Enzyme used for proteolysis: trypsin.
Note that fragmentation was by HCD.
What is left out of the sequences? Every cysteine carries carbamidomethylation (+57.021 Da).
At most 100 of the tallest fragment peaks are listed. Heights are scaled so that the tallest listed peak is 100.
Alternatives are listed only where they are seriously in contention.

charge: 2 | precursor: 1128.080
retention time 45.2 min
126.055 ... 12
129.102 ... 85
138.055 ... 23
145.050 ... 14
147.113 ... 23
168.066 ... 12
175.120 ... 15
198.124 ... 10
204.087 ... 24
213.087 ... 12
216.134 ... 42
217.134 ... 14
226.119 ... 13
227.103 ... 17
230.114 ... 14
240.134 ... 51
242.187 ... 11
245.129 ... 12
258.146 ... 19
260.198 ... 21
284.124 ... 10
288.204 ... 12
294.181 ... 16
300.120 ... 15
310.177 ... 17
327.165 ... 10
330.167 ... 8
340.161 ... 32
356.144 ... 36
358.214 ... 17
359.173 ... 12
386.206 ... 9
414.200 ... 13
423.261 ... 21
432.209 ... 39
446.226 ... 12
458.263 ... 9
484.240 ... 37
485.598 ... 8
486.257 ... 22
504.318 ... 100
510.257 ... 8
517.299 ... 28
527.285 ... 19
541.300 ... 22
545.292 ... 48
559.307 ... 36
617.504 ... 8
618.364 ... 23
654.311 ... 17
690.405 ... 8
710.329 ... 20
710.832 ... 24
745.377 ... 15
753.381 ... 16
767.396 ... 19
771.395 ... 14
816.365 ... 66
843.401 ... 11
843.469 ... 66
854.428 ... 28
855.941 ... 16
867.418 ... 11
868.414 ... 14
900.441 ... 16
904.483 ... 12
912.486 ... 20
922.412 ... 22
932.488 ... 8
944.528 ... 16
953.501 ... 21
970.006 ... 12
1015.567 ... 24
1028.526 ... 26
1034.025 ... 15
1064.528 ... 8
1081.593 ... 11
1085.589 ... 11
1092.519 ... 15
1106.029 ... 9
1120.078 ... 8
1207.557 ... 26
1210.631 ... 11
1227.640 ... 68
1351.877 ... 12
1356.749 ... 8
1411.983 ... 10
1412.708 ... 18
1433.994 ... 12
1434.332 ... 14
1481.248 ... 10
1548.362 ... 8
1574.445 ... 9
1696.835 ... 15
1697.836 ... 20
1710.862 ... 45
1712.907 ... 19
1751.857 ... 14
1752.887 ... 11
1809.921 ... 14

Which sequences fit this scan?
1) SKTDLPEEKPDATPQNPFLK - 0.99

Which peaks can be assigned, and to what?
y1 147.113 | y2 260.198 | y4 504.318 | y5 618.364 | y7 843.469 | y8 944.528 | y9 1015.567 | y11 1227.640 | y15 1710.862 | y15++ 855.941 | y16++ 912.486 | y17++ 970.006 | b2 216.134 | b4 432.209 | b5 545.292 | b7 771.395 | b8 900.441 | b9 1028.526 | b13 1412.708 | b16 1751.857 | y1-H2O 129.102 | y2-H2O 242.187 | y11-NH3 1210.631 | b2-H2O 198.124 | b4-H2O 414.200 | b5-H2O 527.285 | b7-H2O 753.381 | b16-H2O++ 867.418 | a5 517.299 | internal-PDA 284.124 | internal-TPQ 327.165 | internal-TDL 330.167 | internal-PQN 340.161 | internal-PEE 356.144 | internal-PFL 358.214 | internal-NPF 359.173 | internal-KTDL 458.263 | internal-PEEK 484.240

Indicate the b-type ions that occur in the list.
b2, b4, b5, b7, b8, b9, b13 and b16.

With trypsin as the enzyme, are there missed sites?
1 left uncut: after K2.

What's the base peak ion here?
m/z 504.318, ion y4, the last 4 residues (PFLK), charge 1+.